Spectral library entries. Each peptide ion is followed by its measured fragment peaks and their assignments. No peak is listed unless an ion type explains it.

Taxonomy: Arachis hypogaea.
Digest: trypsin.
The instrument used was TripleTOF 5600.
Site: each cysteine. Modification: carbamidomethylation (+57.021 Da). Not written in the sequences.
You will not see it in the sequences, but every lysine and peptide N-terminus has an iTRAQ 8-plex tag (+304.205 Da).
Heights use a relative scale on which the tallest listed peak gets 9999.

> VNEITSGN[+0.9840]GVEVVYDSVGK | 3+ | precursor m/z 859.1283
136.077,6391 (imm. Y)
201.124,2369 (int. VE-CO)
229.117,2800 (int. VE)
279.096,1478 (int. YD)
404.278,6044 (b1)
451.317,5234 (y1)
508.333,9999 (y2)
518.317,2102 (b2)
607.404,1360 (y3)
619.360,1493 (a3)
647.370,8139 (b3)
694.436,2993 (y4)
760.456,9677 (b4)
809.465,3330 (y5)
843.481,1700 (b5-H2O)
861.506,4138 (b5)
948.541,1423 (b6)
972.535,3535 (y6)
1005.559,1911 (b7)
1071.606,1899 (y7)
1120.569,2722 (b8)
1177.592,5414 (b9)
1248.662,1421 (a10)
1276.653,1354 (b10)
1405.708,2375 (b11)
Confidence: 98%

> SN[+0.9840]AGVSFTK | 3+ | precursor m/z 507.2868
305.209,2309 (whole tag)
341.213,492 (y3-H2O²⁺)
384.727,679 (y4-H2O²⁺)
392.245,2231 (b1)
451.311,5097 (y1)
489.254,601 (b2-H2O)
552.362,6703 (y2)
578.306,2408 (b3)
607.329,536 (a4)
635.326,9999 (b4)
699.419,1420 (y3)
734.398,1717 (b5)
768.448,514 (y4-H2O)
786.460,2026 (y4)
803.429,2756 (b6-H2O)
821.421,844 (b6)
Confidence: 98%